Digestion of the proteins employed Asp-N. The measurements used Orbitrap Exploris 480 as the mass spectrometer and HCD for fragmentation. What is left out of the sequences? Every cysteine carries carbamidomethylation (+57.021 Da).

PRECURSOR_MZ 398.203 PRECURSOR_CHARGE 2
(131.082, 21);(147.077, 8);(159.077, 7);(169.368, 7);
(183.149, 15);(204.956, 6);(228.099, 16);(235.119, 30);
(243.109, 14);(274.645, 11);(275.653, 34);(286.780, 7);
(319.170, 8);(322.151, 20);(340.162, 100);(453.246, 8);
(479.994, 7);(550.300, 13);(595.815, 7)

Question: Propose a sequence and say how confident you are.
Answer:
1) ASSPIPHS (prob. 0.99)

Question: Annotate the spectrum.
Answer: 243.109 y2 | 340.162 y3 | 453.246 y4 | 550.300 y5 | 275.653 y5^2 | 319.170 y6^2 | 159.077 b2 | 322.151 y3-H2O | 228.099 b3-H2O | 131.082 a2 | 235.119 int. PH

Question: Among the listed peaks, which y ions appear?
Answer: y2, y3, y4, y5 and y6.

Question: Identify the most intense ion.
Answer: The peak at m/z 340.162 belongs to y3, i.e. the last 3 residues (PHS), charge 1+.

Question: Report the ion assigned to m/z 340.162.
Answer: m/z 340.162 is assigned as y3, that is, the last 3 residues (PHS), charge 1+.